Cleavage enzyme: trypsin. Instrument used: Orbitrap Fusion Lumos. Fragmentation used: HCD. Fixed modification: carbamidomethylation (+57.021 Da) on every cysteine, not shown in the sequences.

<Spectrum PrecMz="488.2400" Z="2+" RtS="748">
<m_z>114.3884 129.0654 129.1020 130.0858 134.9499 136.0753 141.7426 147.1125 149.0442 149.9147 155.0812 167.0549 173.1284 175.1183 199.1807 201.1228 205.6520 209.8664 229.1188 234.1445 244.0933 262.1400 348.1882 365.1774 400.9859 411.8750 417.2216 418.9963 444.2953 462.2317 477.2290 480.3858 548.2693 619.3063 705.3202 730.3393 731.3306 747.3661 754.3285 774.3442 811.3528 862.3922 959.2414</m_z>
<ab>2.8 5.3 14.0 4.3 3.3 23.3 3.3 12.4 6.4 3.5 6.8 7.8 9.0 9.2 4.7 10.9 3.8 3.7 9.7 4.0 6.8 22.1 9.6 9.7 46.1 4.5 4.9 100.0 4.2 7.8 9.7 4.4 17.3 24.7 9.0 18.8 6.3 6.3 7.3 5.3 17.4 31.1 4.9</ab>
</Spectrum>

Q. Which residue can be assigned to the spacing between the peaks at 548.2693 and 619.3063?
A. Subtraction gives 71.0370, which matches the residue mass of alanine (A) (71.0371).

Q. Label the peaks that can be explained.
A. 147.1125: y1; 234.1445: y2; 348.1882: y3; 477.2290: y4; 548.2693: y5; 619.3063: y6; 747.3661: y7; 862.3922: y8; 229.1188: b2; 129.1020: y1-H2O; 130.0858: y1-NH3; 730.3393: y7-NH3; 365.1774: y7-H2O^2; 811.3528: b8-H2O; 201.1228: a2

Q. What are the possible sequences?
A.
1. IDQAAENSK - high, 99%

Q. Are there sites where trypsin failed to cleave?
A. No site was missed.

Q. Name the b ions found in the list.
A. b2.

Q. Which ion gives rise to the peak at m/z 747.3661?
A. The annotation at m/z 747.3661 is y7, which stands for the last 7 residues (QAAENSK), charge 1+.

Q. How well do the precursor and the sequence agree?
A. The deviation from the calculated m/z of 488.2407 is -1.5 ppm.